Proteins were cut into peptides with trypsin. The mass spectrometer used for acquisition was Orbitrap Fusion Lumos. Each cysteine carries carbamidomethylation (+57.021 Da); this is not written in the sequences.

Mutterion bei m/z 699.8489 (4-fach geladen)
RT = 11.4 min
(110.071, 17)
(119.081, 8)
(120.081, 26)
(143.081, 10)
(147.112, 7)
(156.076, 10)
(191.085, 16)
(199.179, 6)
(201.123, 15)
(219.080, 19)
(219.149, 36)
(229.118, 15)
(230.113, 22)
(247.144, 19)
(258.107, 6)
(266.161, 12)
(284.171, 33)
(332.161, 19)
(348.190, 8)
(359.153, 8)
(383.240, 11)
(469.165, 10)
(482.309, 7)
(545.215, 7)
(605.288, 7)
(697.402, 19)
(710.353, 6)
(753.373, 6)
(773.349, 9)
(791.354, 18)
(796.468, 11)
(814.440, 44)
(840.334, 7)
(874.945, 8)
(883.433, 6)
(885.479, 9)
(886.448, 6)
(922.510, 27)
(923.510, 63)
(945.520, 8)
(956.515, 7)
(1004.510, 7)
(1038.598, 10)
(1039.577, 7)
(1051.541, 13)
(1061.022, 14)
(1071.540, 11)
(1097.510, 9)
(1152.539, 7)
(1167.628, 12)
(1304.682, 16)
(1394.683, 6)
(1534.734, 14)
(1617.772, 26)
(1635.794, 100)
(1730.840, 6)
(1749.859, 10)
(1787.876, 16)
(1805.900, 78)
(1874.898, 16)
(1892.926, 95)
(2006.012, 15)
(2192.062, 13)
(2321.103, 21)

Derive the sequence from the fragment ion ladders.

Precursor m/z 699.8489 at 4+ works out to 2795.366 Da neutral mass.

y-ion series, C-terminus onward, starting at 19.018 (water plus a proton):
y1 147.112: +128.094 = K
y2 284.171: +137.059 = H
y3 383.240: +99.069 = V
y4 482.309: +99.069 = V
y6 697.402: +215.093 = a gap (could be N + T, or Q + S, in either order)
y7 796.468: +99.066 = V
y9 1038.598: +242.130 = a gap (could be E + L/I, or K + N, in either order)
y10 1167.628: +129.030 = E
y11 1304.682: +137.054 = H
y13 1534.734: +230.052 = possibly D + D
y14 1635.794: +101.060 = T
y16 1805.900: +170.106 = a gap (could be A + V, or G + L/I, in either order)
y17 1892.926: +87.026 = S
y18 2006.012: +113.086 = L/I
y20 2192.062: +186.050 = a gap (could be A + D, or E + G, in either order)
y21 2321.103: +129.041 = E
From the last y ion up to MH+: 475.27 = a gap (residues unknown)

b-ion ladder, read starting at the N-terminus, from a single proton (1.007):
b2 247.144: +246.137 = a gap (could be F + V, in either order)
b3 348.190: +101.046 = T
b5 605.288: +257.098 = a gap (could be A + W, or C(+57.02) + P, or E + Q, in either order)
b(n) 791.354: +186.066 = a gap (could be W, or A + D, or E + G, in either order)

Joining the ladders at b 348.190 and y 2321.103: 128.09 = Q

These singly charged ions give only part of the sequence: [246.137]TQE[186.066]LS[170.106]T[230.052]HE[242.130]V[215.093]VVHK. Leu and Ile weigh the same, so both are written L.

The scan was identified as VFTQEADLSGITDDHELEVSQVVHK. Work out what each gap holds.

246.137: VF, 246.137 by calculation
186.066: AD, 186.064 by calculation
170.106: GI, 170.106 by calculation
230.052: DD, 230.054 by calculation
242.130: LE, 242.127 by calculation
215.093: SQ, 215.091 by calculation
The peptide's calculated mass is 2795.361 Da.

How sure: 0.99
Peak identities: 110.071: Imm-H, 120.081: Imm-F, 147.112: y1, 201.123: internal LS, 219.149: a2, 229.118: internal DL, 230.113: internal TQ, 247.144: b2, 258.107: internal QE, 266.161: y7^3, 284.171: y2, 348.190: b3, 359.153: internal TQE, 383.240: y3, 469.165: internal TDDH, 482.309: y4, 605.288: b5, 697.402: y6, 710.353: y12^2, 773.349: b7-H2O, 791.354: b7, 796.468: y7, 874.945: y15^2, 886.448: b8-H2O, 1038.598: y9, 1061.022: y19^2, 1152.539: y21-NH3^2, 1167.628: y10, 1304.682: y11, 1534.734: y13, 1617.772: y14-H2O, 1635.794: y14, 1730.840: y15-H2O, 1787.876: y16-H2O, 1805.900: y16, 1874.898: y17-H2O, 1892.926: y17, 2006.012: y18, 2192.062: y20, 2321.103: y21